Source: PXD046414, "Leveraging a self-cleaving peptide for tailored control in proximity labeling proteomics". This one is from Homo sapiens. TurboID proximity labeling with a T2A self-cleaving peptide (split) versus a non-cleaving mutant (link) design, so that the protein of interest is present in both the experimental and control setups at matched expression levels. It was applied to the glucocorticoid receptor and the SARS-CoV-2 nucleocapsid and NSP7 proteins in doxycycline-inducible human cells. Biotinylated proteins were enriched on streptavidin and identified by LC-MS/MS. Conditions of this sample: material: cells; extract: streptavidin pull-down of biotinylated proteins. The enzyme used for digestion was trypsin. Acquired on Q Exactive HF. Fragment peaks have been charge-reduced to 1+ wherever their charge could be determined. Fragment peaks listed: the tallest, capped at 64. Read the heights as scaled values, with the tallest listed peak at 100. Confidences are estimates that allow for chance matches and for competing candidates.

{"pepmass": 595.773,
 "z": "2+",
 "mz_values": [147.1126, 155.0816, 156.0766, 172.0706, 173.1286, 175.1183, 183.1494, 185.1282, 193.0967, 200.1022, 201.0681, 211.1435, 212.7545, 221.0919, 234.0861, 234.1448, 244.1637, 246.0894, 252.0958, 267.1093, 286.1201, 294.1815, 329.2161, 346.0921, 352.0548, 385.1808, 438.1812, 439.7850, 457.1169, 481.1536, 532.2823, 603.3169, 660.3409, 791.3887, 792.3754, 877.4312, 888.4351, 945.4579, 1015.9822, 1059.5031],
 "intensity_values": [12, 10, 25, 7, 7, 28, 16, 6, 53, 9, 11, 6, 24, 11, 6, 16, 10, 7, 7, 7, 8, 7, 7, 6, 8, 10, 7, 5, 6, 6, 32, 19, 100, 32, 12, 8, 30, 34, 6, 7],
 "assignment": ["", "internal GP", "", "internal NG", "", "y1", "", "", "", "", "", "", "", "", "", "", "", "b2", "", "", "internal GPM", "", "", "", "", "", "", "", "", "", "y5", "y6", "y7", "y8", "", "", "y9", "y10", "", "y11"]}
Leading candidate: MNGPMGAGNSVR
ID confidence: confident, 99%
Elemental formula: C46H79N17O16S2; Calculated monoisotopic mass: 1189.5332 Da; Share of listed intensity explained: 50%; Bond coverage: 8 of 11; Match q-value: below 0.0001; Source protein: Nuclear receptor coactivator 6 (NCOA6, Q14686); Protein positions: 149-160; Organism: Homo sapiens; Precursor neutral mass: 1189.531 Da